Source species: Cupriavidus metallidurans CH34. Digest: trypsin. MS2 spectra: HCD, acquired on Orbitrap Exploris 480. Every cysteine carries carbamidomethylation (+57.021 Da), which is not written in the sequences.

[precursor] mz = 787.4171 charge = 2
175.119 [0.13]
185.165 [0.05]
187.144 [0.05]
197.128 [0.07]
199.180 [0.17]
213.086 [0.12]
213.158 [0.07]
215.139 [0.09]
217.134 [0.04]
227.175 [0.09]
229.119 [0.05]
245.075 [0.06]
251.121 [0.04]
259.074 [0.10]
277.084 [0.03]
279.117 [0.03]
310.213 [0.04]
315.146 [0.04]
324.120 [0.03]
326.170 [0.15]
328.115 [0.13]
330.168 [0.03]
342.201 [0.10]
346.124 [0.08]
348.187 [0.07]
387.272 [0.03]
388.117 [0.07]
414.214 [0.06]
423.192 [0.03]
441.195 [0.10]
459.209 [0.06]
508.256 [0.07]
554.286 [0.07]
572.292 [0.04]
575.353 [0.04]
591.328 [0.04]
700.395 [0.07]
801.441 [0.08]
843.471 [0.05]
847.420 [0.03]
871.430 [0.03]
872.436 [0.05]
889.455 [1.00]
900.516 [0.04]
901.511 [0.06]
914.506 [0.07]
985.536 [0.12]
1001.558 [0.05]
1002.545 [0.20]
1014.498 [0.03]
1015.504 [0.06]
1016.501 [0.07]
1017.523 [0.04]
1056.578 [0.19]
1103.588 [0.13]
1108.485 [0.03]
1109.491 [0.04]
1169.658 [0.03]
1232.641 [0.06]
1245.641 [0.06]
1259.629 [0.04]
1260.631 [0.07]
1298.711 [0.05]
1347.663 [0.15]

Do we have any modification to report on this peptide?
The answer is no.

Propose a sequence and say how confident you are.
LLDETLPSNTLMAR [almost certain, 99%]

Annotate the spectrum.
  889.455 y8
  1002.545 y9
  199.180 a2
  1347.663 y12
  1103.588 y10
  328.115 internal-DET-H2O
  175.119 y1
  342.201 b3
  227.175 b2
  215.139 internal-TL
  346.124 internal-DET
  554.286 b5-H2O
  197.128 internal-TL-H2O
  245.075 internal-DE
  1232.641 y11
  459.209 internal-LDET
  872.436 y8-NH3
  187.144 internal-TL-CO
  229.119 internal-LD
  572.292 b5
  591.328 y5
Likely interfering peptide: EM(+15.99)EIAAANAVAELAR (2+, m/z 787.90): b2 277.084, y8 843.471, y9 914.506, y10 985.536, y11 1056.578, y12 1169.658, y13 1298.711